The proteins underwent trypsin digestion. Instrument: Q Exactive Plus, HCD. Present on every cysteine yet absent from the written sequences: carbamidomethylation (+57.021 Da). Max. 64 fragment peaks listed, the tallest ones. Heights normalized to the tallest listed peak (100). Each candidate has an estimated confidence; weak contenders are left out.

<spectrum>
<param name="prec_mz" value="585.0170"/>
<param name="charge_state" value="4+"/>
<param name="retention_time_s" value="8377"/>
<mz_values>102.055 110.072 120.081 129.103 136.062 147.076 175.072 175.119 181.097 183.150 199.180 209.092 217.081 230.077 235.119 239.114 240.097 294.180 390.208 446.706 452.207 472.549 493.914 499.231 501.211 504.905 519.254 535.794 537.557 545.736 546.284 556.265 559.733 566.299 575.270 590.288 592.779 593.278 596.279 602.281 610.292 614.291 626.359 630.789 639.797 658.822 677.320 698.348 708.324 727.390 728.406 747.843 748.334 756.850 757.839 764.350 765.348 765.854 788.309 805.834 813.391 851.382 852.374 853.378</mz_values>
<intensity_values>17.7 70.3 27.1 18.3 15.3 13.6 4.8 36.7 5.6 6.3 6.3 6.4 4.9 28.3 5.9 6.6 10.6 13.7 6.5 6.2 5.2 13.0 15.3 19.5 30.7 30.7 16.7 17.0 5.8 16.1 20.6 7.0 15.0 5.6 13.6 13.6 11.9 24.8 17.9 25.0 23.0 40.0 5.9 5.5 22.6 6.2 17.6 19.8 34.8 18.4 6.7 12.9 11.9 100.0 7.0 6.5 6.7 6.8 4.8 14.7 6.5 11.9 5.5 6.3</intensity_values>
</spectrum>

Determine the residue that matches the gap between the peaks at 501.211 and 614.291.
The residue mass of leucine or isoleucine (L/I) is 113.084, which matches the gap of 113.080.

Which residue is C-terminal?
Arginine, written R.

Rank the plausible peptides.
HTDFLLPHERAS[Phospho]QDGSGFSR 0.98

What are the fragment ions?
756.850 [y14-H3PO4^2+], 110.072 [immonium H], 614.291 [b5], 175.119 [y1], 708.324 [y13-H3PO4^2+], 501.211 [b4], 120.081 [immonium F], 610.292 [y6], 639.797 [y12-H3PO4^2+], 596.279 [b5-H2O], 102.055 [immonium E], 805.834 [y14^2+], 575.270 [y11-H3PO4^2+], 239.114 [b2], 813.391 [y15-H3PO4^2+], 853.378 [y8], 235.119 [PH internal], 537.557 [y14^3+], 217.081 [TD internal]

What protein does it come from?
Zinc finger protein 318 (ZNF318, Q5VUA4), residues 490 to 509.

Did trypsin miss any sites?
1, C-terminal to R10.